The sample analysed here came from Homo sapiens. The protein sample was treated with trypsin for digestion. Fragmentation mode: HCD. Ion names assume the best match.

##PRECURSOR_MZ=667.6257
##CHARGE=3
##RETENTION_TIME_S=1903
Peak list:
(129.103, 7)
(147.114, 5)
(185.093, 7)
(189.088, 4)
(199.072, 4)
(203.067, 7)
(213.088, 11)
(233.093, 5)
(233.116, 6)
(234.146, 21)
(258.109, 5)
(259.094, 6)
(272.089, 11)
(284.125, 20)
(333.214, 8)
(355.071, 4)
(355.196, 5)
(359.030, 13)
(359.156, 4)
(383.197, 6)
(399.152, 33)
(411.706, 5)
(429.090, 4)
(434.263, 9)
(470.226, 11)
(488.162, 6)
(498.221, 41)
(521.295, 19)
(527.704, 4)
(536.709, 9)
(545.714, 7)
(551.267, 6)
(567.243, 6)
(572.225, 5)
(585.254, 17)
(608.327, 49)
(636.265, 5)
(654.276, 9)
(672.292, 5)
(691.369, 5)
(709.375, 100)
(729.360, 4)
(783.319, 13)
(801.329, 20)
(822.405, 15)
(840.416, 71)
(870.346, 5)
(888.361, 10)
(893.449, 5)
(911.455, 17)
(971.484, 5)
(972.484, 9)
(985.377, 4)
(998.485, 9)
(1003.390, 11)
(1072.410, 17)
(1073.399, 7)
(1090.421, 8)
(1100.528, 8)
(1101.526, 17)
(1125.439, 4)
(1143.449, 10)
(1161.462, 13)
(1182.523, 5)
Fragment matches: 147.11 [y1 +K]; 234.15 [y2 +S]; 333.21 [y3 +V]; 434.26 [y4 +T]; 521.30 [y5 +S]; 608.33 [y6 +S]; 709.38 [y7 +T]; 840.42 [y8 +M]; 911.46 [y9 +A]; 998.49 [y10 +S]; 213.09 [b2 +DP]; 284.13 [b3 +A]; 399.15 [b4 +D]; 498.22 [b5 +V]; 585.25 [b6 +S]; 672.29 [b7 +S]; 801.33 [b8 +E]; 888.36 [b9 +S]; 1003.39 [b10 +D]; 1090.42 [b11 +S]; 1161.46 [b12 +A]; 129.10 [y1-H2O]; 691.37 [y7-H2O]; 822.41 [y8-H2O]; 411.71 [y8-H2O++]; 893.45 [y9-H2O]; 567.24 [b6-H2O]; 654.28 [b7-H2O]; 783.32 [b8-H2O]; 870.35 [b9-H2O]; 985.38 [b10-H2O]; 1072.41 [b11-H2O]; 1143.45 [b12-H2O]; 185.09 [a2]; 470.23 [a5]; 189.09 [int. TS]; 203.07 [int. SD]; 383.20 [int. PADV]
Best hit: DPADVSSESDSAMTSSTVSK
Probability: 60%
Close rivals: PDADVSSESDSAMTSSTVSK [40%]
Two adjacent residues could be the other way round.
Observed mass: 1999.855 Da